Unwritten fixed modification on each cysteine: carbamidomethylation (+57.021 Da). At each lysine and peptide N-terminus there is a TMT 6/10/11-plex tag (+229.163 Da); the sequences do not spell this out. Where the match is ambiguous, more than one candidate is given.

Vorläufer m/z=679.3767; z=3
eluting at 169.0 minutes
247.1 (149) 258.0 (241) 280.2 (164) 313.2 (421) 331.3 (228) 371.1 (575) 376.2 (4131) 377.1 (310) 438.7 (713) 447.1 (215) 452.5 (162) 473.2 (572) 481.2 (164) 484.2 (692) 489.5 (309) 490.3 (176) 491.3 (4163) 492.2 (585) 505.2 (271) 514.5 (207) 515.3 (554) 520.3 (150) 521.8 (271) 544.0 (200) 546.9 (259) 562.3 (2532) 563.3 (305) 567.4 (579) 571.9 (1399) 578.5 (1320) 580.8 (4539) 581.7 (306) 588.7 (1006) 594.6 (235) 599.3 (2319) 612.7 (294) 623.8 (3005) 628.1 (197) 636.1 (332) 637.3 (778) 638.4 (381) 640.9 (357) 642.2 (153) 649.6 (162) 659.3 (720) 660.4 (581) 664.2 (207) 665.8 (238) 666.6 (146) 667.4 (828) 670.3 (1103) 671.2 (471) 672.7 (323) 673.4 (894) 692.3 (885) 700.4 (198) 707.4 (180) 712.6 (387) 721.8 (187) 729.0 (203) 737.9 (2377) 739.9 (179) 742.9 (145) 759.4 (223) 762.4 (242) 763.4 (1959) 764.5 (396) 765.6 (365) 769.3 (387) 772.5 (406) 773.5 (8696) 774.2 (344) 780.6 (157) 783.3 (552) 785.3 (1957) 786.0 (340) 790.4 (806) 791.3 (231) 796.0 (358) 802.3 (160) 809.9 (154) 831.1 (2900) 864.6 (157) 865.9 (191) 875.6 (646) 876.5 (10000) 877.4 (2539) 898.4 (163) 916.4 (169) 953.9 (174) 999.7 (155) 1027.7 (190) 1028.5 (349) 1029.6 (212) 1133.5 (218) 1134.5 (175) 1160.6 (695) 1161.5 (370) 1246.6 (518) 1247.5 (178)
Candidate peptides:
1. EYGIALPCLLDADK - 0.99
Formula: C86[13C]8H152N18[15N]2O27S | Precursor mass error: +0.8 ppm | Matched intensity: 67% | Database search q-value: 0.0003 | Protein: NEDD8 ultimate buster 1 (NUB1, Q9Y5A7) | Position in protein: 251-264 | Organism: Homo sapiens | Neutral mass: 2035.108 Da | Stretches of unproven order: E1-I4, P7-C8, L10-D11
Fragment assignments: 376.2: y1 | 377.1: y1 M+1 | 473.2: y2-H2O | 491.3: y2 | 492.2: y2 M+1 | 562.3: y3 | 563.3: y3 M+1 | 571.9: y8-H2O^2 | 580.8: y8^2 | 623.8: b9^2 | 637.3: y9^2 | 659.3: y4-H2O | 692.3: b4 | 737.9: b11^2 | 763.4: b5 | 764.5: b5 M+1 | 773.5: b12^2 | 790.4: y5 | 791.3: y5 M+1 | 831.1: b13^2 or y13-NH3^2 | 876.5: b6 | 877.4: b6 M+1 | 1133.5: b8 | 1134.5: b8 M+1 | 1160.6: y8 | 1161.5: y8 M+1 | 1246.6: b9 | 1247.5: b9 M+1

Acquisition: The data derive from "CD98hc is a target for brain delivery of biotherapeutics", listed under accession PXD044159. The sample was sourced from Homo sapiens. For digestion, trypsin was used. Data were collected with CID fragmentation on Orbitrap Fusion. MS2 resolution: low (0.5 m/z tolerance).